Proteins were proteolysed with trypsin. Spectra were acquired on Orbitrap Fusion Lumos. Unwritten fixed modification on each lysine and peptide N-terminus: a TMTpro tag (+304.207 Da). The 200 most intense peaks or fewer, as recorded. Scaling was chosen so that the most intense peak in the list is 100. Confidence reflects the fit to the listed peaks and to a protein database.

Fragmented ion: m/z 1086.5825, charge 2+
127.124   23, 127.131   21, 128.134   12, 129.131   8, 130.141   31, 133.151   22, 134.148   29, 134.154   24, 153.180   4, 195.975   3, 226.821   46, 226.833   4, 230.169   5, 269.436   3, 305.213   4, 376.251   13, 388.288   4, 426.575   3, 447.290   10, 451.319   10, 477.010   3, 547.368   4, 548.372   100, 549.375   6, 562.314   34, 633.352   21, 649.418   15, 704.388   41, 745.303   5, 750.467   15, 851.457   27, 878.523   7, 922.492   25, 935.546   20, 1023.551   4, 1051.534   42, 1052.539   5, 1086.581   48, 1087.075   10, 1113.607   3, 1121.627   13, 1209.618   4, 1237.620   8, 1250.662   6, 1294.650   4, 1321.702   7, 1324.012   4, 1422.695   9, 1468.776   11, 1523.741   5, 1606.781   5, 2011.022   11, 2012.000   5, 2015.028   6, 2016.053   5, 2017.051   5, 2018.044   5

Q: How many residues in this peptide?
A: The peptide has 15 residues.

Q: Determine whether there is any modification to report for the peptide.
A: No, there is none to report.

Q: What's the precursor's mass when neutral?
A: Multiplying (m/z − 1.00728) by 2 gives a neutral mass of 2171.150 Da.

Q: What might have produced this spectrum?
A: AADAAFAEWGQTTPK [99%]

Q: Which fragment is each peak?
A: reporter ion (127.124); reporter ion (127.131); reporter ion (128.134); reporter ion (129.131); reporter ion (130.141); reporter ion (133.151); reporter ion (134.148); reporter ion (134.154); tag ion (305.213); b1 (376.251); b2 (447.290); y1 (451.319); y2 (548.372); y2 13C (549.375); b3 (562.314); b4 (633.352); y3 (649.418); b5 (704.388); y4 (750.467); b6 (851.457); y5 (878.523); b7 (922.492); y6 (935.546); b8 (1051.534); b8 13C (1052.539); p^2 (1086.581); p^2 13C (1087.075); y7 (1121.627); a9 (1209.618); b9 (1237.620); y8 (1250.662); y9 (1321.702); b11 (1422.695); y10 (1468.776); b12 (1523.741); b13-H2O (1606.781)

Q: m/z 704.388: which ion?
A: The peak at m/z 704.388 comes from b5, that is, the first 5 residues (AADAA), charge 1+.

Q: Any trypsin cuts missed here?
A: Missed cleavages: none.

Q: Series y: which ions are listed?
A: y1, y2, y3, y4, y5, y6, y7, y8, y9 and y10.